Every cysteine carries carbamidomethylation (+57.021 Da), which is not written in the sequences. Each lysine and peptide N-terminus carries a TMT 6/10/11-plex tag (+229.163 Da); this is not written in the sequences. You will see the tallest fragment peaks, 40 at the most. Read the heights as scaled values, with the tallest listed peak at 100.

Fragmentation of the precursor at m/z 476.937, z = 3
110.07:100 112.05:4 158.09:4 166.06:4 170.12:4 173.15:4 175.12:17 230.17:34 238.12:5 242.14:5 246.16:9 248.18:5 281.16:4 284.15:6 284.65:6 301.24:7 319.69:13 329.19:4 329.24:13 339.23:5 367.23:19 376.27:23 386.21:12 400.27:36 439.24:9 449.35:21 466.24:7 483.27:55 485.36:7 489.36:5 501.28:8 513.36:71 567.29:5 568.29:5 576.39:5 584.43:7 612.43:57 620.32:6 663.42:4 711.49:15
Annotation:
m/z 175.12: y1
m/z 246.16: y2
m/z 329.24: b1
m/z 400.27: b2
m/z 513.36: b3
m/z 612.43: b4
m/z 711.49: b5
m/z 158.09: y1-NH3
m/z 329.19: y3-H3PO4
m/z 386.21: y4-H3PO4
m/z 483.27: y5-H3PO4
m/z 242.14: y5-H3PO4++
m/z 620.32: y6-H3PO4
m/z 301.24: a1
m/z 485.36: a3
m/z 584.43: a4
m/z 110.07: immonium H
m/z 230.17: tag ion
Ranking: {"VALVVHPGT(ph)AR": 0.99}
PTMs: phosphorylation on T9
Elemental formula: C58[13C]4H107N17[15N]O18P
Calculated monoisotopic mass: 1427.7853 Da
Bond coverage: 7 of 10
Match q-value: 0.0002
Protein: Syntaxin-4 (STX4, Q12846)
Residues: 23-33
Observed mass: 1427.789 Da
Order not fixed by the main ion series: H6-T9

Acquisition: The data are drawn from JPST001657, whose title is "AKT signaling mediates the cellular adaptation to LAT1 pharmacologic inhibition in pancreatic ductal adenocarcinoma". Sample from Homo sapiens. The peptides come from proteins digested with trypsin. Measurements were performed with Q Exactive as the instrument.